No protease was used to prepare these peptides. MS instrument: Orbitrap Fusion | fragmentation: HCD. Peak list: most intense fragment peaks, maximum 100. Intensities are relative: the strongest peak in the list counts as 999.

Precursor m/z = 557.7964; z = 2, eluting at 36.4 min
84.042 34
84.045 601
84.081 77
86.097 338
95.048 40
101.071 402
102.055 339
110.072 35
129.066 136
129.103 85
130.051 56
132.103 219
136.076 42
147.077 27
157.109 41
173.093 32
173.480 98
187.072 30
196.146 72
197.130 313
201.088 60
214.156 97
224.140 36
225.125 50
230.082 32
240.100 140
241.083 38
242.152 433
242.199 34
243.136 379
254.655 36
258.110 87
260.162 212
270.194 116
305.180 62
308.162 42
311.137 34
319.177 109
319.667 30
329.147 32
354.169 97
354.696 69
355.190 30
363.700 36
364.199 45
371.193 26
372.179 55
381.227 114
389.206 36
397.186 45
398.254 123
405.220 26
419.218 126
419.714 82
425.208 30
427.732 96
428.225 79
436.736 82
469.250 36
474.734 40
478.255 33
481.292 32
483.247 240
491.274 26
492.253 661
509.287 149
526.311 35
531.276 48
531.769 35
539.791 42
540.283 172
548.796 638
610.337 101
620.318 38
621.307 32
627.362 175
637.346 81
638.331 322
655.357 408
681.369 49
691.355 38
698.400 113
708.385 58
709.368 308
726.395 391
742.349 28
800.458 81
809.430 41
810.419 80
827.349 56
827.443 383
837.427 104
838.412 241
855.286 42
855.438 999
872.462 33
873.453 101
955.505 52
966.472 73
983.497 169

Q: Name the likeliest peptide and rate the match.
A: QLRQEAEQL
Confidence: 0.99
Could also be: -

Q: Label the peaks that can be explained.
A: b7 (855.44), b8++ (492.25), precursor-H2O++ (548.80), immonium E-H2O (84.05), b2 (242.15), b5 (655.36), a1 (101.07), b6 (726.40), a7 (827.44), y2-NH3 (243.14), immonium E (102.06), immonium L/I (86.10), b5-NH3 (638.33), b6-NH3 (709.37), b7-NH3 (838.41), b8-H2O++ (483.25), y1 (132.10), y2 (260.16), a5 (627.36), b8 (983.50), b4-NH3 (509.29), int. QE-H2O (240.10), b7-H2O++ (419.22), b3 (398.25), int. LR (270.19), b3-NH3 (381.23), a6 (698.40), b5-H2O++ (319.18), b7-H2O (837.43), y7 (873.45), a2 (214.16), int. QE (258.11), b7-NH3++ (419.71), b5-H2O (637.35), b7++ (428.23), b8-NH3 (966.47), b6-H2O++ (354.70), int. EA (201.09), b6-H2O (708.39), y3-NH3 (372.18), a8 (955.51), b2-NH3 (225.13), y3 (389.21), b4-H2O++ (254.66), b6++ (363.70), b2-H2O (224.14), b4 (526.31), int. QEA-H2O (311.14), int. LR-CO (242.20), int. EA-CO (173.09), int. QEA (329.15), b6-NH3++ (355.19), b5-NH3++ (319.67), y3-H2O (371.19)

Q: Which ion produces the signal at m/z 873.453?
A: The ion at m/z 873.453 is y7, corresponding to the last 7 residues (RQEAEQL), charge 1+.

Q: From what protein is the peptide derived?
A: Guanine nucleotide-binding protein G(I)/G(S)/G(T) subunit beta-2 (GNB2, P62879), residues 6 to 14; number of other genes with the same peptide: 3.

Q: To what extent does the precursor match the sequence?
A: The theoretical m/z is 557.7962, which gives an error of +0.4 ppm.

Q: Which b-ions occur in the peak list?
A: b2, b3, b4, b5, b6, b7 and b8.